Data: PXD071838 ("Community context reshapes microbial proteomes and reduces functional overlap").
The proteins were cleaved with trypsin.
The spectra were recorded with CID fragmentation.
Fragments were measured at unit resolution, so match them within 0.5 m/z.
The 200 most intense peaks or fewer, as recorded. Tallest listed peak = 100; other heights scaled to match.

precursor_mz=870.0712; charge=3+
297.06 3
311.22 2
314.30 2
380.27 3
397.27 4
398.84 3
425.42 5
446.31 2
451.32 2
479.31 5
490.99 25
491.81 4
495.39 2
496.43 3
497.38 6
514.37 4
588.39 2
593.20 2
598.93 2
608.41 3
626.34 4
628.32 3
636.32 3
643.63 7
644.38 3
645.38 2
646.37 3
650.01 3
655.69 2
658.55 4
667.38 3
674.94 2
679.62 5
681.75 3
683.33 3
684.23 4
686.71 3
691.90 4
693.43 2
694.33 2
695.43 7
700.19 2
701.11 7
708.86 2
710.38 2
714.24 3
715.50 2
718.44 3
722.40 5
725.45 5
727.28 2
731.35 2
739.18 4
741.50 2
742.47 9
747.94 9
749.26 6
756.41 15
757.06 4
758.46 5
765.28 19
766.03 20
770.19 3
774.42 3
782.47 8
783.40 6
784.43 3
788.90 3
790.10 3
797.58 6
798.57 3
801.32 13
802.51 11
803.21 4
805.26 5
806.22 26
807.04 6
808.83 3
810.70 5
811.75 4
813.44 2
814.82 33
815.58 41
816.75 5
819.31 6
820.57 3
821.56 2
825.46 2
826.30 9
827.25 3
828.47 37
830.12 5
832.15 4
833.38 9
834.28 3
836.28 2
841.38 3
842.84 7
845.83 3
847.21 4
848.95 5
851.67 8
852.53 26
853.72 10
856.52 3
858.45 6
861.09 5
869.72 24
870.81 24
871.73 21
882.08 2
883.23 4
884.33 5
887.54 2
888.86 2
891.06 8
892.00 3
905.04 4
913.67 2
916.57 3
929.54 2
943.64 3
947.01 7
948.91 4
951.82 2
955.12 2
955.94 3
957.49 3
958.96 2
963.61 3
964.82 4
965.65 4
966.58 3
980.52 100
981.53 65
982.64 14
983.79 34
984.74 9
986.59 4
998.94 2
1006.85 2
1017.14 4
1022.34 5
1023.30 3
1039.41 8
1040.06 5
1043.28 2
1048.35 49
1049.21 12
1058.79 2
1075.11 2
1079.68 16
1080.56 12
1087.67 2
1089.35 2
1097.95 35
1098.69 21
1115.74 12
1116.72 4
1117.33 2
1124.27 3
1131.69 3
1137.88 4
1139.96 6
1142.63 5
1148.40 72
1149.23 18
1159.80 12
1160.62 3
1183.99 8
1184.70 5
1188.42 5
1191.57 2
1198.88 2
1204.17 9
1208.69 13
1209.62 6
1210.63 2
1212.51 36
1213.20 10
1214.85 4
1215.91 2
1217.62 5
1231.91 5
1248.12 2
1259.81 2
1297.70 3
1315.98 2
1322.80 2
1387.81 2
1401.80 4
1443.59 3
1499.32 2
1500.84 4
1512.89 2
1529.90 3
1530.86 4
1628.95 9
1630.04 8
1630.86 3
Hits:
* NAGATVEGQN(deam)SEKIEVPTSEANM(ox)SK - 90%
* NAGATVEGQ(deam)NSEKIEVPTSEANM(ox)SK - 10%
Same sequence; the site is what is uncertain.
Mods: deamidation on N10 and oxidation on M23
Chemical formula: C105H174N30O45S
Error: -2.0 ppm
Share of listed intensity explained: 44%
Bond coverage: 14 of 24
Organism: Butyrivibrio fibrisolvens
Observed mass: 2607.192 Da
Order not shown by the fragments: N1-A2, G3-A4, G8-Q9, S11-E12, K13-I14, P17-T18, E20-A21, N22-K25
Annotated peaks (best match): 490.99 is y9^2; 495.39 is y4; 514.37 is b6; 695.43 is y6; 756.41 is b15-18^2; 765.28 is b15^2 or y7-17; 782.47 is y7; 806.22 is b16-18^2; 814.82 is b16^2; 828.47 is b9; 833.38 is y15^2; 943.64 is b10; 980.52 is y9; 981.53 is y9 iso1; 983.79 is y18^2; 1048.35 is y19^2; 1079.68 is y10; 1080.56 is y10 iso1; 1097.95 is y20^2; 1148.40 is y21^2; 1159.80 is b12; 1160.62 is b12 iso1; 1208.69 is y11; 1209.62 is y11 iso1; 1212.51 is y23^2; 1529.90 is b15; 1530.86 is b15 iso1; 1628.95 is b16; 1630.04 is b16 iso1